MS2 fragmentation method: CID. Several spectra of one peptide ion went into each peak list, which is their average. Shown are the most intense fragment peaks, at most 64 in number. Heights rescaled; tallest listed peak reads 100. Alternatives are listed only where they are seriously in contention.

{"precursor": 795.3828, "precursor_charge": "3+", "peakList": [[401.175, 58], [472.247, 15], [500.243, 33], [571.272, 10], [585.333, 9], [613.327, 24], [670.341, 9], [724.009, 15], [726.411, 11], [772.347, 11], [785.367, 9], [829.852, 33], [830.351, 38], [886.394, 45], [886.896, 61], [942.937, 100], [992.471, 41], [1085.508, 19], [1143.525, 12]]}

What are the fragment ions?
942.937 (b_17²⁺), 886.896 (y_16²⁺ M+1), 401.175 (b_3), 886.394 (y_16²⁺), 992.471 (y_18²⁺), 830.351 (y_15²⁺ M+1), 829.852 (y_15²⁺), 500.243 (b_4), 613.327 (b_5), 1085.508 (y_19²⁺), 724.009 (y_19³⁺), 472.247 (a_4), 726.411 (b_6), 772.347 (y_14²⁺), 571.272 (y_5), 785.367 (y_7), 585.333 (a_5), 670.341 (y_6)

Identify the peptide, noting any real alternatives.
VDWVLLDNFHASMADVASEHK
Match probability: 99%
Not ruled out: n/a